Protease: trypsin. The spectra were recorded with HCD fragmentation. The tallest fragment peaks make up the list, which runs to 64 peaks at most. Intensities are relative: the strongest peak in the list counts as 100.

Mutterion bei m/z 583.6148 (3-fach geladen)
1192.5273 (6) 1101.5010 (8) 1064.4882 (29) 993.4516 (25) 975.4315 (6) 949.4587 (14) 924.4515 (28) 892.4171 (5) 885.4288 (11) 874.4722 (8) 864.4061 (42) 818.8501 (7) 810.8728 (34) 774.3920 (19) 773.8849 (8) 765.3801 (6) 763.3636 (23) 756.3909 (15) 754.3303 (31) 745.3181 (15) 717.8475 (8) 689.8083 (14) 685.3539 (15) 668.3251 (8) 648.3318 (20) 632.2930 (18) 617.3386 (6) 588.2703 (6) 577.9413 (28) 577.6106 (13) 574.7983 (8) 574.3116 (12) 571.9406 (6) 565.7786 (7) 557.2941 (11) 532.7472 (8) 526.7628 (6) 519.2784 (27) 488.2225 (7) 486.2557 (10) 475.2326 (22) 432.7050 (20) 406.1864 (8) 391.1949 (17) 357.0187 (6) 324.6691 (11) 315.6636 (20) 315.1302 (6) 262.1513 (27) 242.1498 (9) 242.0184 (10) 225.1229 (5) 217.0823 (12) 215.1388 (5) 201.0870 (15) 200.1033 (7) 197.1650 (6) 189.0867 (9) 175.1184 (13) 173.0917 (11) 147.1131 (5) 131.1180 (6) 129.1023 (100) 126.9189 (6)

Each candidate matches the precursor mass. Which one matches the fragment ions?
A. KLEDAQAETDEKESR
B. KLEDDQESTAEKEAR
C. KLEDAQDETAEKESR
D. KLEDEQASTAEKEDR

Which one? A, KLEDAQAETDEKESR. Ion matches (b and y): 21 for A, 6 for B, 19 for C and 6 for D.

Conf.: confident
Peak assignments: 173.09 int. AE-CO | 175.12 y1 | 189.09 int. TD-CO | 200.10 int. AQ | 201.09 int. AE | 217.08 int. TD | 262.15 y2 | 315.13 int. DAQ | 315.66 y5-H2O^2 | 324.67 y5^2 | 391.19 y3 | 432.71 y7^2 | 486.26 b4 | 488.22 y8-H2O^2 | 532.75 y9^2 | 557.29 b5 | 577.61 prec-H2O^3 | 577.94 prec-NH3^3 | 588.27 y10-NH3^2 | 632.29 y11^2 | 648.33 y5 | 668.33 b6-NH3 | 685.35 b6 | 689.81 y12^2 | 745.32 y13-H2O^2 | 754.33 y13^2 | 756.39 b7 | 763.36 y6 | 810.87 y14^2 | 864.41 y7 | 885.43 b8 | 975.43 y8-H2O | 993.45 y8 | 1064.49 y9 | 1101.50 b10